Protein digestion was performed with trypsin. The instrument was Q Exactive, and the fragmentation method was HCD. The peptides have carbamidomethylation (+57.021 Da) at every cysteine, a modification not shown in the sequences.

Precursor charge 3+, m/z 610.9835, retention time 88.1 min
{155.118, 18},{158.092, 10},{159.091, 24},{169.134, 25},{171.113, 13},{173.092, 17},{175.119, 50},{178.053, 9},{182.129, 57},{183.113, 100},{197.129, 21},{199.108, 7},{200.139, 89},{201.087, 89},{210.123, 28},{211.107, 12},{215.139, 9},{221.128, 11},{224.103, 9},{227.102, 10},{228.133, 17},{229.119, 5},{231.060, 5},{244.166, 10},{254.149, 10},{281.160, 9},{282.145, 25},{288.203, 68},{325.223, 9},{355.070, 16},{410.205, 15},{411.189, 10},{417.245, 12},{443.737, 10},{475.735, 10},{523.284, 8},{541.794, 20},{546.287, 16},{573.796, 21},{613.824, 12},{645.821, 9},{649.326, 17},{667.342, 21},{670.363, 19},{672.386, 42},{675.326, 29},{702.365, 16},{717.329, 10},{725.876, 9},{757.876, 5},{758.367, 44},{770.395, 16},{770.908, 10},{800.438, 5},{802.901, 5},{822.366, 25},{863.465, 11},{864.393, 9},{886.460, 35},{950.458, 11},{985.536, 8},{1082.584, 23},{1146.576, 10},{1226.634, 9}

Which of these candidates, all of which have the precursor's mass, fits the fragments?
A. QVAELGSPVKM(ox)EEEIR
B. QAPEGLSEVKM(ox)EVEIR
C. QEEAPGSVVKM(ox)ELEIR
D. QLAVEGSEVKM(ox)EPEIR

Option: A; peptide: QVAELGSPVKM(ox)EEEIR. Matched b and y ion counts: 13 for A, 3 for B, 3 for C and 6 for D.

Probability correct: 99%
Matched peaks:
200.139 a2
201.087 int AE
288.203 y2
175.119 y1
758.367 y13-NH3++
886.460 y7-CH4SO
675.326 y5
210.123 b2-H2O
282.145 b3-NH3
822.366 y6
169.134 int PV-CO
1082.584 y9-CH4SO
573.796 y9++
667.342 b7-H2O
197.129 int PV
541.794 y9-CH4SO++
670.363 y12-CH4SO++
228.133 b2
173.092 int AE-CO
702.365 y12++
546.287 y4
410.205 b4-H2O
171.113 int VA
417.245 y3
211.107 b2-NH3
613.824 y11-CH4SO++
863.465 b9-H2O
950.458 y7
411.189 b4-NH3
475.735 y7++
443.737 y7-CH4SO++
1146.576 y9
158.092 y1-NH3
645.821 y11++
281.160 b3-H2O
1226.634 y11-CH4SO
325.223 int PVK
523.284 b5-H2O
985.536 y8-CH4SO
757.876 y13-H2O++